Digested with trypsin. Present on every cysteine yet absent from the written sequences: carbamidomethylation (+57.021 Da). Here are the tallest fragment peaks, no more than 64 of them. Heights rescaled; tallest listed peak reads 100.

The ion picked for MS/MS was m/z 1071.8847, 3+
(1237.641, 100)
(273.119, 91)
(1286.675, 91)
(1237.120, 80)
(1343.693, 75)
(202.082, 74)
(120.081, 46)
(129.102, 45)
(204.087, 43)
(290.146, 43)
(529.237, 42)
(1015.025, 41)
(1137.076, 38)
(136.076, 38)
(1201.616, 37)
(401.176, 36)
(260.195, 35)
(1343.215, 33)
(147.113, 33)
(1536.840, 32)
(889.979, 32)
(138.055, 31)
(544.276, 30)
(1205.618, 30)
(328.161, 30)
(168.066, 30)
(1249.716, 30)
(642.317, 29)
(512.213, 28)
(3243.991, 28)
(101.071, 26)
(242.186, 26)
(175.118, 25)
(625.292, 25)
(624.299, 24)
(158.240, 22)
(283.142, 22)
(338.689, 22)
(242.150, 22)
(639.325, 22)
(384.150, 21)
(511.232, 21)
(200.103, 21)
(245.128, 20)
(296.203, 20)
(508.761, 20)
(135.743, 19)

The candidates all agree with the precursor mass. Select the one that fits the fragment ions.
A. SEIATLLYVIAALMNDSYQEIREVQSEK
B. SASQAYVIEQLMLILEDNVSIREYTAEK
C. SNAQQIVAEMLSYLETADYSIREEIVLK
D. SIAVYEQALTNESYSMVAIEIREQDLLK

Select C (SNAQQIVAEMLSYLETADYSIREEIVLK).

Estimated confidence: almost certain
Marked peaks: 101.071 (imm(Q)), 129.102 (y1-H2O), 136.076 (imm(Y)), 147.113 (y1), 200.103 (internal AQ), 202.082 (b2), 242.150 (internal QI), 242.186 (y2-H2O), 245.128 (a3), 260.195 (y2), 273.119 (b3), 328.161 (internal AQQ), 384.150 (b4-NH3), 401.176 (b4), 511.232 (b5-H2O), 512.213 (b5-NH3), 529.237 (b5), 624.299 (b6-H2O), 625.292 (b6-NH3), 642.317 (b6), 889.979 (y15 2+), 1015.025 (y17 2+), 1137.076 (y19 2+), 1201.616 (y20 2+), 1237.120 (y21 2+), 1249.716 (y10), 1286.675 (y22 2+), 1343.215 (y23 2+), 1536.840 (y13)